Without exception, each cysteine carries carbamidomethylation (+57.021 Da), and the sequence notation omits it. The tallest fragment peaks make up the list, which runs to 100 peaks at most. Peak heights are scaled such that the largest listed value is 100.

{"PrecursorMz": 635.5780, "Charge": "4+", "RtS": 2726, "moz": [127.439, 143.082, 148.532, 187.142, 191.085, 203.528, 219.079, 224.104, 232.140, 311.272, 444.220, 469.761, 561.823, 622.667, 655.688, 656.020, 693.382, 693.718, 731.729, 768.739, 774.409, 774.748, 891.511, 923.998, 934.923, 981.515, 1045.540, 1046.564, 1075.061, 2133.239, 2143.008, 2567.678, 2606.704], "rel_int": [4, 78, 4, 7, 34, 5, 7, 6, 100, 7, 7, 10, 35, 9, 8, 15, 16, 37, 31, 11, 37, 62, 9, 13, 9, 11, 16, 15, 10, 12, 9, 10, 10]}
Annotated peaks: 232.140 y2, 774.748 y20^3 isotope, 774.409 y20^3, 693.718 y18^3 isotope, 561.823 y10^2, 191.085 a2, 693.382 y18^3, 656.020 y17^3 isotope, 923.998 y16-NH3^2, 469.761 y8^2, 655.688 y17^3, 219.079 b2, 444.220 y4
Potential peptides:
- SMQDLTLIRDEDALPLQRPDGR: 90%
Theoretical neutral mass: 2538.2860 Da
Error: -1.2 ppm
Explained intensity: 58%
Bonds covered: 7 of 21

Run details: Taxon: Homo sapiens. MS/MS fragmentation: HCD.